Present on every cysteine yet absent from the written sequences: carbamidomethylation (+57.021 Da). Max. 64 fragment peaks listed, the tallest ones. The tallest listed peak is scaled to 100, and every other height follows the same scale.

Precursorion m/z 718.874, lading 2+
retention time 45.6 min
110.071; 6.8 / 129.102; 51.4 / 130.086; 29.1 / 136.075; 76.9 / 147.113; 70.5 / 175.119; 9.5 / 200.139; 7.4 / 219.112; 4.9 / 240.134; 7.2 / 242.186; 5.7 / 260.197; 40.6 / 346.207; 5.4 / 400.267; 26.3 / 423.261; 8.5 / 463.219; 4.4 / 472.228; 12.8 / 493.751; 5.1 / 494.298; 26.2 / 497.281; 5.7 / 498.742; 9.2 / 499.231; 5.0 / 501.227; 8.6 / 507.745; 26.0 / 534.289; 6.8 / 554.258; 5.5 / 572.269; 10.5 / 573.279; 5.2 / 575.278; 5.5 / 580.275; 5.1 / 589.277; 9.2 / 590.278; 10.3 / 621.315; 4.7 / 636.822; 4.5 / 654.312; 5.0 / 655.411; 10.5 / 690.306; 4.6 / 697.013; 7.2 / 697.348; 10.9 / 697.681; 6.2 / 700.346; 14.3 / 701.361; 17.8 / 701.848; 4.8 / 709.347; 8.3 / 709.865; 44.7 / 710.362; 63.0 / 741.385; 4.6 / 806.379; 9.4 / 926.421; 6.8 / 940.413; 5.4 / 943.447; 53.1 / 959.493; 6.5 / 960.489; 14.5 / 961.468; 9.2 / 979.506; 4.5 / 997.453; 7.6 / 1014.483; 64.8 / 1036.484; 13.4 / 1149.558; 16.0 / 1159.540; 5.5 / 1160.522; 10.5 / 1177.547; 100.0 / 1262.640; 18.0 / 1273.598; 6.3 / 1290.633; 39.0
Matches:
1. QVLRDESDAYIK (prob. 0.99)
Modified residues: none; Chemical formula: C62H101N17O22; Backbone bonds with an ion: 5 of 11; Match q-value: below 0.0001; Precursor neutral mass: 1435.733 Da; Order taken from the database: Q1-E6, S7-D8
Assignments:
1177.547	b10
136.075	Imm-Y
147.113	y1
1014.483	b9
710.362	prec-NH3(2+)
943.447	b8
129.102	y1-H2O
709.865	prec-H2O(2+)
260.197	y2
1290.633	b11
130.086	y1-NH3
494.298	y4
507.745	b9(2+)
1262.640	a11
1149.558	a10
472.228	b8(2+)
1160.522	b10-NH3
589.277	b10(2+)
498.742	b9-H2O(2+)
423.261	y3
997.453	b9-NH3
200.139	a2
926.421	b8-NH3
1273.598	b11-NH3
242.186	y2-H2O
1159.540	b10-H2O
580.275	b10-H2O(2+)
499.231	b9-NH3(2+)
741.385	b6
463.219	b8-H2O(2+)

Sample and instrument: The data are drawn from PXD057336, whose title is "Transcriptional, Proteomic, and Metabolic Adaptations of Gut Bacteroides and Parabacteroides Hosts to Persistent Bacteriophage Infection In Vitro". Peptides were produced with trypsin as the protease. Instrument = Orbitrap Exploris 480; fragmentation = HCD.